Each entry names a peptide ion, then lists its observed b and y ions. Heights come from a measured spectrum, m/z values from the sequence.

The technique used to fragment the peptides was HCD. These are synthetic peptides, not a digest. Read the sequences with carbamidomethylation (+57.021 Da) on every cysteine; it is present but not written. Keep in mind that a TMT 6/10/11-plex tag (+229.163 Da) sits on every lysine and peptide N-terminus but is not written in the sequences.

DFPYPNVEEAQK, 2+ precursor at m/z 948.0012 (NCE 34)
345.197 100 b1
376.276 45 y1
492.266 86 b2
504.334 23 y2
572.314 15 y8(2+)
575.371 37 y3
589.318 32 b3
702.372 5 y10(2+)
704.414 25 y4
752.382 62 b4
775.906 8 y11(2+)
833.457 25 y5
932.525 13 y6
963.477 14 b6
1046.568 5 y7
1062.546 8 b7
1143.621 82 y8
1191.588 11 b8
1306.684 11 y9
1320.631 10 b9
1391.668 5 b10
1403.737 45 y10
1519.727 4 b11
1550.805 10 y11

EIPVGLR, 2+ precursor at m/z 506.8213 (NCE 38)
175.119 86 y1
271.176 13 y5(2+)
288.203 3 y2
345.224 5 y3
359.213 72 b1
472.297 100 b2
541.346 48 y5
569.350 13 b3
654.430 48 y6
668.418 31 b4
725.440 62 b5
838.524 16 b6

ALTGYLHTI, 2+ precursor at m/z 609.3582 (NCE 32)
132.102 1 y1
233.150 8 y2
301.207 4 b1
352.192 25 y6(2+)
370.208 21 y3
414.291 4 b2
483.293 1 y4
493.287 52 b7(2+)
543.811 49 b8(2+)
572.361 13 b4
735.424 57 b5
848.508 100 b6
985.567 3 b7

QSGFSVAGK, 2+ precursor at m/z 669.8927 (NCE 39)
358.229 100 b1
376.276 46 y1
433.297 41 y2
445.261 16 b2
502.282 16 b3
504.334 44 y3
603.403 12 y4
649.351 19 b4
690.435 23 y5
736.383 26 b5
835.451 15 b6
837.503 7 y6
894.525 11 y7
906.488 11 b7
963.510 7 b8

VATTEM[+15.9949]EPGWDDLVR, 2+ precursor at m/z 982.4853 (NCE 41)
175.119 89 y1
274.187 11 y2
329.239 88 b1
387.271 100 y3
400.276 58 b2
501.323 36 b3
502.298 80 y4
602.371 27 b4
617.325 8 y5
731.414 48 b5
803.405 6 y6
860.426 7 y7
878.449 3 b6
957.479 59 y8
1007.492 3 b7
1086.521 5 y9

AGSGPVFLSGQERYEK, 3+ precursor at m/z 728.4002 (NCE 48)
120.081 86 F immonium
301.207 41 b1
358.229 27 b2
376.276 40 y1
412.745 3 y4(2+)
445.261 31 b3
502.282 100 b4
505.318 16 y2
599.335 11 b5
668.382 14 y3
698.403 35 b6
824.483 2 y4
845.472 12 b7
913.486 1 y14(2+)
958.556 2 b8
1138.605 2 y7
1225.637 2 y8
1338.721 1 y9

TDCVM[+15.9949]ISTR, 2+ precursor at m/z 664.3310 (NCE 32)
175.119 61 y1
276.167 11 y2
331.218 24 b1
363.199 10 y3
446.245 100 b2
476.283 11 y4
606.275 23 b3
623.318 63 y5
705.344 43 b4
722.387 5 y6
852.379 25 b5
882.417 23 y7
965.463 13 b6
997.444 9 y8
1052.495 9 b7
1153.543 6 b8